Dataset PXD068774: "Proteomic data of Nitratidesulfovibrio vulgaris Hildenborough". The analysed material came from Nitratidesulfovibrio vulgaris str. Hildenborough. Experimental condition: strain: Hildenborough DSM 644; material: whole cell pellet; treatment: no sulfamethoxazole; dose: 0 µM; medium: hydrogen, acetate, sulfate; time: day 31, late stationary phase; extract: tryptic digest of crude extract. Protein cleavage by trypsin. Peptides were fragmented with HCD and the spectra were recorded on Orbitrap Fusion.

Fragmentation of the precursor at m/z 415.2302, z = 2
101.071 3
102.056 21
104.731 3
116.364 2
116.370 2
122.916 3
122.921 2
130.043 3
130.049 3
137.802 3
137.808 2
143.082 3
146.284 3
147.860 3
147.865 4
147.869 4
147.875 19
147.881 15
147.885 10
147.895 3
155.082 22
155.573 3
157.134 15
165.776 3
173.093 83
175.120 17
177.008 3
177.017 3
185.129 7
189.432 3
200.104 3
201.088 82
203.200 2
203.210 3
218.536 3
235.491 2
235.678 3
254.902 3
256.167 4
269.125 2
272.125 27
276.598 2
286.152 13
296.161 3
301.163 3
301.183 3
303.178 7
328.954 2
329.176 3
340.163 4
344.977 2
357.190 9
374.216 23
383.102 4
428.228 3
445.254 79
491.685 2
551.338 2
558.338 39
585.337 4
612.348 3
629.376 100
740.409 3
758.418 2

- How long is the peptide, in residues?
  Its length is 8 residues.

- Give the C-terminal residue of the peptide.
  Arginine, written R.

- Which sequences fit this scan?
  AEALAAQR
Match probability: 99%

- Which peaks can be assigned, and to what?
  101.07  Q immonium
102.06  E immonium
143.08  int AA
157.13  int AL-CO
173.09  a2
175.12  y1
185.13  int AL
200.10  int AQ
201.09  b2
256.17  int ALA
272.13  b3
286.15  y2-NH3
303.18  y2
357.19  y3-NH3
374.22  y3
428.23  y4-NH3
445.25  y4
558.34  y5
612.35  y6-NH3
629.38  y6
740.41  y7-H2O
758.42  y7